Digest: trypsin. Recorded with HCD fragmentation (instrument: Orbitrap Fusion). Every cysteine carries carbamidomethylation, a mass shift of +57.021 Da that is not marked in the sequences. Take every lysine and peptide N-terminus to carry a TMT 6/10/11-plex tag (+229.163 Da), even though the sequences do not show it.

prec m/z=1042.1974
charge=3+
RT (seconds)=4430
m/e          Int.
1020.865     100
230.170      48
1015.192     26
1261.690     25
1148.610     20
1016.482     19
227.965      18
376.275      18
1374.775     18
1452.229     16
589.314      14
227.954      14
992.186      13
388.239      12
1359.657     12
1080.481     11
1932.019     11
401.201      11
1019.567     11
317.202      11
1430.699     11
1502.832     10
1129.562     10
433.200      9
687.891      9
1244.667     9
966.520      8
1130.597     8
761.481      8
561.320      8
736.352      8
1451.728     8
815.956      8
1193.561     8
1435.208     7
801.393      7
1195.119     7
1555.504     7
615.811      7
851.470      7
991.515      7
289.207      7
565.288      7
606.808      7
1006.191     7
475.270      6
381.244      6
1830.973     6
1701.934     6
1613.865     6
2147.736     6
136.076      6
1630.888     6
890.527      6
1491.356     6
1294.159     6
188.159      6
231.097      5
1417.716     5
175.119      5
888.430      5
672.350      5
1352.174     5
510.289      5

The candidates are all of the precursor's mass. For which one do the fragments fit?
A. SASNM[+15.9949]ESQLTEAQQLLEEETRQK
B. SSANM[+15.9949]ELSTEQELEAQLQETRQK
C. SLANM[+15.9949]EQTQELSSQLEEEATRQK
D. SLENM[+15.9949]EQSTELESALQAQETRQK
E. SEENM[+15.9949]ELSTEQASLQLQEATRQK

(A)
Matching the b and y ions to the spectrum gives 27 for A, 12 for B, 4 for C, 5 for D and 4 for E.

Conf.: 99%
Interpreted peaks:
230.170: cleaved tag
231.097: int(TE)
289.207: a1
317.202: b1
376.275: y1
381.244: y4++
388.239: b2
475.270: b3
510.289: y6++
561.320: a4
589.314: b4
672.350: b5-CH4SO
687.891: y9++
736.352: b5
761.481: y4
801.393: b6-CH4SO
815.956: y11++
851.470: y12++
888.430: b7-CH4SO
890.527: y5
966.520: y14++
1016.482: b8-CH4SO
1019.567: y6
1020.865: precursor-CH4SO+++
1080.481: b8
1129.562: b9-CH4SO
1130.597: y17++
1148.610: y7
1193.561: b9
1195.119: y18++
1244.667: y8-NH3
1261.690: y8
1359.657: b11-CH4SO
1374.775: y9
1430.699: b12-CH4SO
1502.832: y10
1613.865: y11-NH3
1630.888: y11
1701.934: y12
1830.973: y13
1932.019: y14